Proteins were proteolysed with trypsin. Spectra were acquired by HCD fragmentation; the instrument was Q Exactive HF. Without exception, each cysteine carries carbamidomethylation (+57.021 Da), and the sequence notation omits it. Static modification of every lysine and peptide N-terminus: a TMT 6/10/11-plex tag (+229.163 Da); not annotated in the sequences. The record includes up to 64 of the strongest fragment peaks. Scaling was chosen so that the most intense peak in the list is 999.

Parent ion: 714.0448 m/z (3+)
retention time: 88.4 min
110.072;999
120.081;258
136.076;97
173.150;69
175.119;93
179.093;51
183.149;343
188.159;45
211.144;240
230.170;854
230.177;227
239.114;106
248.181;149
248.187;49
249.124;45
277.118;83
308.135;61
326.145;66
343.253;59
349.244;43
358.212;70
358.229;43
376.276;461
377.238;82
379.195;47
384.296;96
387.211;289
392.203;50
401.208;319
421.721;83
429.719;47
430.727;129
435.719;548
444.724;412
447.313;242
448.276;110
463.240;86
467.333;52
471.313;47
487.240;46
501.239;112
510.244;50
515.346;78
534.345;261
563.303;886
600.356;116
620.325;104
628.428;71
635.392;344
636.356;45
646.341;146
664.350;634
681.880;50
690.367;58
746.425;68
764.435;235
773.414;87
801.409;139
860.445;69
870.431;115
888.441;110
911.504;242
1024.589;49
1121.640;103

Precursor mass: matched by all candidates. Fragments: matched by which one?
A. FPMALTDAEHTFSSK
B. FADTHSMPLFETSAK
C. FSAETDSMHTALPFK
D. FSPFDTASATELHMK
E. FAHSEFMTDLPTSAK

Answer: B, FADTHSMPLFETSAK. Count of matched b and y ions: 2 for A, 17 for B, 3 for C, 2 for D and 8 for E.

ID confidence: 0.99
Interpreted peaks: 110.072 imm H | 120.081 imm F | 183.149 internal PL-CO | 211.144 internal PL | 230.170 tag ion | 239.114 internal TH | 249.124 internal FE-CO | 277.118 internal FE | 308.135 internal THS-H2O | 326.145 internal THS | 349.244 a1 | 358.212 internal PLF | 376.276 y1 | 377.238 b1 | 392.203 b5-H2O++ | 401.208 b5++ | 435.719 b6-H2O++ | 444.724 b6++ | 447.313 y2 | 448.276 b2 | 501.239 b7-H2O++ | 510.244 b7++ | 534.345 y3 | 563.303 b3 | 635.392 y4 | 636.356 a4 | 646.341 b4-H2O | 664.350 b4 | 746.425 y5-H2O | 764.435 y5 | 773.414 a5 | 801.409 b5 | 860.445 a6 | 870.431 b6-H2O | 888.441 b6 | 911.504 y6 | 1024.589 y7 | 1121.640 y8